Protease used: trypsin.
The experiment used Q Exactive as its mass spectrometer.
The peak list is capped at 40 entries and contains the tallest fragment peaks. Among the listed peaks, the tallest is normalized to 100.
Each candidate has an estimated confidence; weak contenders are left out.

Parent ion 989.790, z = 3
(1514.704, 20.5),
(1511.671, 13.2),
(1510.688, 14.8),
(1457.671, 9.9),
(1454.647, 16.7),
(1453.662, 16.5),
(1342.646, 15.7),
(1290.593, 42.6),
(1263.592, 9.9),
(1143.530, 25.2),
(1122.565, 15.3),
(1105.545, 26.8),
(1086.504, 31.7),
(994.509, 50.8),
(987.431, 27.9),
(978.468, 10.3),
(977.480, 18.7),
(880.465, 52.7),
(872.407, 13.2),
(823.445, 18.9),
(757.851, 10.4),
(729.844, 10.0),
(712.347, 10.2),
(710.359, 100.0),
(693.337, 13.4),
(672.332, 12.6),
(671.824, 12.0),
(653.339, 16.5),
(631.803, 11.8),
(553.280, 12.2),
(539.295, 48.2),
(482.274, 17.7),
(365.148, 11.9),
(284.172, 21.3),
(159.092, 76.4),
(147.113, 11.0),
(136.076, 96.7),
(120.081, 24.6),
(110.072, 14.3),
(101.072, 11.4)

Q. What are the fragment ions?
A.
147.113,y1 +K
284.172,y2 +H
482.274,y4 +PT
539.295,y5 +G
653.339,y6 +N
710.359,y7 +G
823.445,y8 +I
880.465,y9 +G
994.509,y10 +N
1122.565,y11 +Q
1342.646,y13 +GY
671.824,y13^2
1457.671,y14 +N(deam)
1514.704,y15 +G
757.851,y15^2
872.407,b7
987.431,b8 +D
1086.504,b9 +V
1143.530,b10 +G
1290.593,b11 +F
1453.662,b12 +Y
1510.688,b13 +G
693.337,y7-NH3
977.480,y10-NH3
1105.545,y11-NH3
553.280,y11-NH3^2
101.072,imm Q
110.072,imm H
120.081,imm F
136.076,imm Y
159.092,imm W
672.332,y13^2 13C

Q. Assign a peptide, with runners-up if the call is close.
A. LGWSQYHDVGFYGN(deam)GYQNGIGNGPTHK, probability 0.98

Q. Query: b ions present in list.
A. b7, b8, b9, b10, b11, b12 and b13.